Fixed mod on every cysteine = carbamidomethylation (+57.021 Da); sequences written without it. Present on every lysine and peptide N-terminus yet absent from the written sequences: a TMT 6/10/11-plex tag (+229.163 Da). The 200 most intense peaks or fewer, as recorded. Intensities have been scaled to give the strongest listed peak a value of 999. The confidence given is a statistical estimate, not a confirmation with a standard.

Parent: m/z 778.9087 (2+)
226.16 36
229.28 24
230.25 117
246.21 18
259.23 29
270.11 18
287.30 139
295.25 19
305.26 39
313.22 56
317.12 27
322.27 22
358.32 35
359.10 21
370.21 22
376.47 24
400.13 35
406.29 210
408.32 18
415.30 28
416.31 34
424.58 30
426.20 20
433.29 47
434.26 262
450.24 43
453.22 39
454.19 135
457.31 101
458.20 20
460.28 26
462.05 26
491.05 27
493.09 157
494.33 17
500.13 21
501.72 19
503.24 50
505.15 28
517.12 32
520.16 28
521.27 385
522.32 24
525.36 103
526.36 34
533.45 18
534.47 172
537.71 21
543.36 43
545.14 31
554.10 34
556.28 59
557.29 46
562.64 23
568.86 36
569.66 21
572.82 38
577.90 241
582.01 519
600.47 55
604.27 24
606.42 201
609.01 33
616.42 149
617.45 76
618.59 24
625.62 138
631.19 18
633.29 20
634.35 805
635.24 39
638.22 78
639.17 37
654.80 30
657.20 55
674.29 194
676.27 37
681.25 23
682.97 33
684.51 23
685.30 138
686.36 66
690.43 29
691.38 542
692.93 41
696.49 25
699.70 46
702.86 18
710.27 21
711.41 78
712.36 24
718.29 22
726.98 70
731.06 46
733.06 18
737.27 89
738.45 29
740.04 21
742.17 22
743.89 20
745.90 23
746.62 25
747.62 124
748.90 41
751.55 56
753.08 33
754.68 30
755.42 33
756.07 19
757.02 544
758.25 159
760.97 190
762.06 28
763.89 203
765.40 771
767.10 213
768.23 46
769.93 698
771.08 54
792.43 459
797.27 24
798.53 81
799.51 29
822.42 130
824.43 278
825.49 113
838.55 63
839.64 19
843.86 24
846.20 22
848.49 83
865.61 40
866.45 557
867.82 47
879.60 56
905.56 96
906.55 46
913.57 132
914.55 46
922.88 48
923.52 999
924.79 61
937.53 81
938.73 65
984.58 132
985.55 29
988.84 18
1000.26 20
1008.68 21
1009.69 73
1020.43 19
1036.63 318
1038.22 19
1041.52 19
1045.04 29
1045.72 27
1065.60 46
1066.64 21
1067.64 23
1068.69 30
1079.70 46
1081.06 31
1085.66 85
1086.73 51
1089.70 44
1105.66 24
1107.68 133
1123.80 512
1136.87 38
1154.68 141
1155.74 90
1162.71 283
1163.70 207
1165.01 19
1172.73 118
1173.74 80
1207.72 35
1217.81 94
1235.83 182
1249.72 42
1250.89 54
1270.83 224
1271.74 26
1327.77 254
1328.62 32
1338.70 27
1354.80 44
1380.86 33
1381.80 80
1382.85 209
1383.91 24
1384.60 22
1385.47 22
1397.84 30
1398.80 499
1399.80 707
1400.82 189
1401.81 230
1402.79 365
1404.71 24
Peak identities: y2 (322.27), y3 (450.24), y6 (691.38), y7 (792.43), y9 (1036.63), y10 (1123.80), b1 (287.30), b2 (434.26), b3 (521.27), b5 (765.40), b6 (866.45), b9 (1107.68), b11 (1382.85), y3-NH3 (433.29), b2-H2O (416.31), b3-H2O (503.24), b4-H2O (616.42), b6-H2O (848.49), a1 (259.23), a2 (406.29), a4 (606.42), y5 or b4 (634.35), y8 or b7 (923.52), precursor-H2O 2+ (769.93), b3 isotope (522.32), b4-H2O isotope (617.45), b11 isotope (1383.91)
First choice: GFSLMTGPSQFR (99%)
Modifications: only the fixed ones | Cleavages seen: 8 of 11 | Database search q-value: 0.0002 | Organism: Paratrimastix pyriformis | Order not fixed by the main ion series: L4-M5, G7-S9

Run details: The biological material was derived from Paratrimastix pyriformis. The proteins were cleaved with trypsin. Acquisition details: instrument Orbitrap Fusion, fragmentation CID. Fragment tolerance: 0.5 m/z.